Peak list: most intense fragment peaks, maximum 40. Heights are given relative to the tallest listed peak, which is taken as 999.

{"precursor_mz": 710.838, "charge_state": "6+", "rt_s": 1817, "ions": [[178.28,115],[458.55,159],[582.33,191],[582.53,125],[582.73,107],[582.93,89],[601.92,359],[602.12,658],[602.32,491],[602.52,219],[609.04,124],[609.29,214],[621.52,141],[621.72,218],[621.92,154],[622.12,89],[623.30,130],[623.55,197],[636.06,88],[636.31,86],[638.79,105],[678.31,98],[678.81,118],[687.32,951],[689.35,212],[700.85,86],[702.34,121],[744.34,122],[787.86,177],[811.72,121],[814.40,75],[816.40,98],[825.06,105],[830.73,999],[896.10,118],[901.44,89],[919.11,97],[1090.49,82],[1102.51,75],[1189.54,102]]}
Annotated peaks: 814.40 [y7], 901.44 [y8], 1102.51 [y10], 1189.54 [y11], 638.79 [y12 2+], 687.32 [y13 2+], 458.55 [y13 3+], 744.34 [y14 2+], 787.86 [y15 2+], 1090.49 [b10], 811.72 [b22 3+], 830.73 [b23 3+], 896.10 [b25 3+], 678.31 [y13-H2O 2+], 678.81 [y13-NH3 2+]
Candidate: [Carbamyl]-GALHTVSHEDIRDIRNSTGSQDGPVSNPSSSNSSQDSLHK, probability 0.30

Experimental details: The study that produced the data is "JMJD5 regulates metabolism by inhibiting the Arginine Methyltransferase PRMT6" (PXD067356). The study covers Homo sapiens and Mus musculus. Experimental condition: genotype: JMJD5 wild type. Protease for the digest: trypsin. The peptide ions were fragmented by HCD; the mass spectrometer was Orbitrap Fusion Lumos.